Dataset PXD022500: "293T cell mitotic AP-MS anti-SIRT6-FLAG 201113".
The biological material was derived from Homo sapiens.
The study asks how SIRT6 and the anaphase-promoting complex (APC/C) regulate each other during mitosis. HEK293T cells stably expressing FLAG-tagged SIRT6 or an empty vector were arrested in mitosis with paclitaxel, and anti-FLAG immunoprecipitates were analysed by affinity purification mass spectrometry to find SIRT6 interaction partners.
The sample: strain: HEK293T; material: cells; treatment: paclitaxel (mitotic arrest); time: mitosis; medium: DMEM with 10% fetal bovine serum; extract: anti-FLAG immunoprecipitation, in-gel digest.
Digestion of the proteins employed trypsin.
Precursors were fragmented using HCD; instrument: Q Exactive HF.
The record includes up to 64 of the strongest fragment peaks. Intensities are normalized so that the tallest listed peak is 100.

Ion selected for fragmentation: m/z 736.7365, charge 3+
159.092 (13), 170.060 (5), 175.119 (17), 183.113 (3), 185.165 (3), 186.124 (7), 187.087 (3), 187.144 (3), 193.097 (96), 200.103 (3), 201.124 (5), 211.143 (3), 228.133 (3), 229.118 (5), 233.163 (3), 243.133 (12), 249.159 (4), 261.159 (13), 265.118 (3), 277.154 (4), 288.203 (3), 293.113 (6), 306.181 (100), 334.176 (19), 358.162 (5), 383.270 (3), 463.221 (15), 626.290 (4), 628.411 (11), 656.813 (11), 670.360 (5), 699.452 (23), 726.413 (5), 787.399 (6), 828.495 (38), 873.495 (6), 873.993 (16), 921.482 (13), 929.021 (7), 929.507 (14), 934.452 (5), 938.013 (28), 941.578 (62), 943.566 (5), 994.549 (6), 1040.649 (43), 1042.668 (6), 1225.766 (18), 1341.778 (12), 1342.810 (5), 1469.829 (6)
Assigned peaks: y1 +R (175.119); y2 +L (288.203); y5 +LQV (628.411); y6 +A (699.452); y7 +E (828.495); y8 +L (941.578); y9 +V (1040.649); y11 +GK (1225.766); y13 +ED (1469.829); y15++ +YL (873.495); y16++ +E (938.013); y17++ +L (994.549); b2 +(cam)-YL (334.176); b3 +E (463.221); b4 +Y (626.290); y13-H2O++ (726.413); y16-H2O++ (929.021); y16-NH3++ (929.507); a1 (193.097); a2 (306.181); GK internal (186.124); QV internal (228.133); LE internal (243.133); YL-CO internal (249.159); EY-CO internal (265.118); YL internal (277.154); EY internal (293.113); LED internal (358.162)
Rank 1: (cam)-YLEYLEDGKVLEALQVLR
Confidence: high, 85%
Next best: nothing close
Molecular formula: C101H162N24O31 | Calculated mass: 2207.1838 Da | Intensity explained: 79% | Backbone bonds with an ion: 13 of 17 | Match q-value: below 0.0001 | Taxon: Homo sapiens | Neutral mass: 2207.188 Da